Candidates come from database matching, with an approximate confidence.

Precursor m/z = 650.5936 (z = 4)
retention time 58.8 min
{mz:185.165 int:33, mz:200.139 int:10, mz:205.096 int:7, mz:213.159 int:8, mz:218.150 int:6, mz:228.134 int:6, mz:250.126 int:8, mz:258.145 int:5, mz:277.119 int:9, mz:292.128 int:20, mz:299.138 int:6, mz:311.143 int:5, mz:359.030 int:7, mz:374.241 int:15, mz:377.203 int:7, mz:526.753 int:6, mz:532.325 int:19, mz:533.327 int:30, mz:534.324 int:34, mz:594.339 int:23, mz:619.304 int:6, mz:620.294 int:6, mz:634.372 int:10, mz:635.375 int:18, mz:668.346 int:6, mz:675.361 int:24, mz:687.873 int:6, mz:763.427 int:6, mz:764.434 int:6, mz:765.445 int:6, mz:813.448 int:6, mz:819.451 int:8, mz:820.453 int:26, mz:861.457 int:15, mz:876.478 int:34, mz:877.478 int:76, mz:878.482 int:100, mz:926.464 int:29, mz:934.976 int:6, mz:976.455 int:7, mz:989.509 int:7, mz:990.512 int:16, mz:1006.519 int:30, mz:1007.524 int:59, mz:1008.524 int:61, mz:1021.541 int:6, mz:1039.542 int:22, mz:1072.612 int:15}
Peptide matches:
#1 KNDYVIGADHIADNRNVLTITEK 60%
Precursor neutral mass: 2598.345 Da
Matched peaks: y(10)++ 594.34 | y(18)++ 990.51 | b(8) 861.46 | b(9) 976.46 | y(3) 377.20 | b(5) 620.29 | y(2)-H2O 258.15

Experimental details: Source species: Streptococcus mutans serotype C. Conditions of this sample: material: cytoplasmic membrane; medium: Terleckyj defined medium; genotype: srtA deletion. The proteins had been digested by trypsin. Acquisition was done on Q Exactive HF.